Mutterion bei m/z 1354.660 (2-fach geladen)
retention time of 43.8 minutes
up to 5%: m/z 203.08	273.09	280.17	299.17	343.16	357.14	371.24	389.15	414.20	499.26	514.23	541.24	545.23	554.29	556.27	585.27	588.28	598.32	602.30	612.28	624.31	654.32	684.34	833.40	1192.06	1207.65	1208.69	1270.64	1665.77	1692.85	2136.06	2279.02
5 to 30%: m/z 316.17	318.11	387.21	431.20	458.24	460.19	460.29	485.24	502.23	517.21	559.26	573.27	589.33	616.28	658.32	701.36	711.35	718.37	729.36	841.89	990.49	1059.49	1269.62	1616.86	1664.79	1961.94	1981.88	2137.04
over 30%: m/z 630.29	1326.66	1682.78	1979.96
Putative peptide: DAMIAAGVPTVPGSDGPLPEDEETALR - secure, 99%
Monoisotopic mass: 2707.3011 Da
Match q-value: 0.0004
Residues the ladder does not order: D1-M3, P9-V11, P12-D15, P17-L18, P19-E20, T24-R27
Fragment assignments: {"int. AM": 203.08, "int. AAGV": 299.17, "int. AMI": 316.17, "b3": 318.11, "int. PGSD": 357.14, "int. AMIA": 387.21, "b4": 431.20, "y4": 460.29, "b5": 502.23, "b6": 573.27, "y5": 589.33, "a7": 602.30, "b7-18": 612.28, "b7": 630.29, "a8": 701.36, "b8-18": 711.35, "y6": 718.37, "b8": 729.36, "y7": 833.40, "y16^2": 841.89, "y19^2": 990.49, "y9": 1059.49, "y11": 1269.62, "y12": 1326.66, "y16-17": 1665.77, "y16": 1682.78, "y19-18": 1961.94, "y19": 1979.96, "y21": 2136.06}

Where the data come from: Cleavage enzyme: trypsin. Recorded on Q Exactive.